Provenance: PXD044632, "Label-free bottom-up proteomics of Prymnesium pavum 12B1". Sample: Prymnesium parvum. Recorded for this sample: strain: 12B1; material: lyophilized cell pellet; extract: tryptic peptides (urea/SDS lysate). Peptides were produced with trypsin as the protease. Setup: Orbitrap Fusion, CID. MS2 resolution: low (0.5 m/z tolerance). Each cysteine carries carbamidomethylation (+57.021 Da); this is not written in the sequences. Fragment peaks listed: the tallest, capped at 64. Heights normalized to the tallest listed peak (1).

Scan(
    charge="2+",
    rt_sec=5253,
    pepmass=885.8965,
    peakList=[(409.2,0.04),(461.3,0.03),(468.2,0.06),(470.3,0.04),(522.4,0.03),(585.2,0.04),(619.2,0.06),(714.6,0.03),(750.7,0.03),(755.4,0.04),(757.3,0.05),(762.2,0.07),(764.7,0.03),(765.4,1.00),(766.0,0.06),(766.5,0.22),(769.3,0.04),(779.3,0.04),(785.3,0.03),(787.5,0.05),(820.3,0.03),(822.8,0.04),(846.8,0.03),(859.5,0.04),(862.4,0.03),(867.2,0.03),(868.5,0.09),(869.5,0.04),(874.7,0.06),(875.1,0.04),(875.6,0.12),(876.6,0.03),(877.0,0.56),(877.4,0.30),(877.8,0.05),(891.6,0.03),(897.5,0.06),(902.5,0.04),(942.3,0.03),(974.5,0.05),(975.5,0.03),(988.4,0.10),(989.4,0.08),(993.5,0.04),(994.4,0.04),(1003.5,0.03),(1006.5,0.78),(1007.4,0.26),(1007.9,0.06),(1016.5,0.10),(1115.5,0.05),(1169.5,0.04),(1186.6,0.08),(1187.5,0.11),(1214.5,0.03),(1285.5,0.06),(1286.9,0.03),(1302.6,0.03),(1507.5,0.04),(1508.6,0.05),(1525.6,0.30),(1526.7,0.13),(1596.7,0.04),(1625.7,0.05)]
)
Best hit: EGAEVVAVNDPFCDVK plus a sodium ion in place of a proton (+21.982 Da), site not determined
Conf.: highly likely, 90%
Observed mass: 1769.778 Da
What each peak is: b5-H2O at 468.2, b8 at 755.4, y6 at 765.4, b9 at 869.5, parent-H2O^2 at 877.0, y7 at 902.5, b10-H2O at 988.4, b10 at 1006.5, b10 iso1 at 1007.4, y8 at 1016.5, y9 at 1115.5, y10-NH3 at 1169.5, y10 at 1186.6, b14-NH3 at 1508.6, b14 at 1525.6, b14 iso1 at 1526.7, a15 at 1596.7